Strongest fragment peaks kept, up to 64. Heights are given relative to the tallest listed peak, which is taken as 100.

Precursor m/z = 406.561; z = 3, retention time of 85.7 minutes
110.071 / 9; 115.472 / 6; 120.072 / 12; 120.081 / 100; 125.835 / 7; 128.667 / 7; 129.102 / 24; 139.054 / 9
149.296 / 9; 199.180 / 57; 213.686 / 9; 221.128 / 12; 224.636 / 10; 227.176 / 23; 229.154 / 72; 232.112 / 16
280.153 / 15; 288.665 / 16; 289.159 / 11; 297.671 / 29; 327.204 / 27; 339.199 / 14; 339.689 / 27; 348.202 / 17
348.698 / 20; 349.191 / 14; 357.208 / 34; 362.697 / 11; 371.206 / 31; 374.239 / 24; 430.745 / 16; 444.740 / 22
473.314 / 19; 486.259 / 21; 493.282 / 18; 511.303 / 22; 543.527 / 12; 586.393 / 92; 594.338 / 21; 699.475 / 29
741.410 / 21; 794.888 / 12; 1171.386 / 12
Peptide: KGVAHTFFTPL
Assignment confidence: secure, 98%
Calculated monoisotopic mass: 1216.6604 Da | Explained intensity: 40% | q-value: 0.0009 | Termini: one end was not made by the enzyme | Order taken from the database: K1-H5, P10-L11
Identified fragments:
110.071 / 9 [immonium H]; 115.472 / 6 [unknown]; 120.072 / 12 [unknown]; 120.081 / 100 [immonium F]; 125.835 / 7 [unknown]; 128.667 / 7 [unknown]; 129.102 / 24 [unknown]; 139.054 / 9 [unknown]
149.296 / 9 [unknown]; 199.180 / 57 [unknown]; 213.686 / 9 [unknown]; 221.128 / 12 [unknown]; 224.636 / 10 [unknown]; 227.176 / 23 [unknown]; 229.154 / 72 [y2]; 232.112 / 16 [unknown]
280.153 / 15 [unknown]; 288.665 / 16 [b6-18^2]; 289.159 / 11 [b6-17^2]; 297.671 / 29 [b6^2]; 327.204 / 27 [unknown]; 339.199 / 14 [b4-17]; 339.689 / 27 [unknown]; 348.202 / 17 [unknown]
348.698 / 20 [unknown]; 349.191 / 14 [unknown]; 357.208 / 34 [unknown]; 362.697 / 11 [b7-17^2]; 371.206 / 31 [b7^2]; 374.239 / 24 [unknown]; 430.745 / 16 [unknown]; 444.740 / 22 [b8^2]
473.314 / 19 [unknown]; 486.259 / 21 [b9-18^2]; 493.282 / 18 [b5]; 511.303 / 22 [unknown]; 543.527 / 12 [unknown]; 586.393 / 92 [unknown]; 594.338 / 21 [b6]; 699.475 / 29 [unknown]
741.410 / 21 [b7]; 794.888 / 12 [unknown]; 1171.386 / 12 [unknown]

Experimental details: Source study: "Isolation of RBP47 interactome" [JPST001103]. The sample originates from Arabidopsis thaliana. Sample details: material: leaf; extract: anti-GFP immunoprecipitate, on-bead tryptic digest. The digestion used trypsin. Instrument | LTQ Orbitrap.